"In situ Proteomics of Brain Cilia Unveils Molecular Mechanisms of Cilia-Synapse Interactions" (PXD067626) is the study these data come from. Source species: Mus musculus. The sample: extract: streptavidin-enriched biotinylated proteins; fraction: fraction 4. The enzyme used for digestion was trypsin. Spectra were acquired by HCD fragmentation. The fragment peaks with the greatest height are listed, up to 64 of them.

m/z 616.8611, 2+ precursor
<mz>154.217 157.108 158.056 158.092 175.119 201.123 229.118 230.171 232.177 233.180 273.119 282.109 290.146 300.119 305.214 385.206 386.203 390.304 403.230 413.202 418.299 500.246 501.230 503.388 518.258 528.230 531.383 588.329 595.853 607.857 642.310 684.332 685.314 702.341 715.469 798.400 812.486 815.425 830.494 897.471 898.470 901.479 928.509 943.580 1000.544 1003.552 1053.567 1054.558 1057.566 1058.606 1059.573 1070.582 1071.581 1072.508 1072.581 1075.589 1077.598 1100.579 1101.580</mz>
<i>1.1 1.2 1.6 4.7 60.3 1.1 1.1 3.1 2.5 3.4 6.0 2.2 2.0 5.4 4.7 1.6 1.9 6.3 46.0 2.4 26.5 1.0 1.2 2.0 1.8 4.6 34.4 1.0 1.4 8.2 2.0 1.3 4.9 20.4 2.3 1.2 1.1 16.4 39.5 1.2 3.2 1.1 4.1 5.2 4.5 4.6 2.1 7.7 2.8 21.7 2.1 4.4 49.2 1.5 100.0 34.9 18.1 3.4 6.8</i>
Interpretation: [TMTpro]-LLPSDIDR
Assignment confidence: 99%
Mods: a TMTpro tag on the N-terminus | Precursor error: -1.7 ppm | Protein: Glycerol-3-phosphate dehydrogenase, mitochondrial (Gpd2, Q64521) | Protein positions: 620-627 | Order taken from the database: P3-S4
Marked peaks:
175.119 → y1
290.146 → y2
403.230 → y3
518.258 → y4
702.341 → y6
815.425 → y7
418.299 → b1
531.383 → b2
715.469 → b4
830.494 → b5
943.580 → b6
1058.606 → b7
157.108 → y1-H2O
158.092 → y1-NH3
273.119 → y2-NH3
386.203 → y3-NH3
500.246 → y4-H2O
501.230 → y4-NH3
684.332 → y6-H2O
685.314 → y6-NH3
798.400 → y7-NH3
812.486 → b5-H2O
390.304 → a1
503.388 → a2
607.857 → precursor-H2O 2+
201.123 → internal DI-CO
229.118 → internal DI
282.109 → internal PSD-H2O
300.119 → internal PSD
413.202 → internal LPSD
528.230 → internal PSDID
305.214 → cleaved tag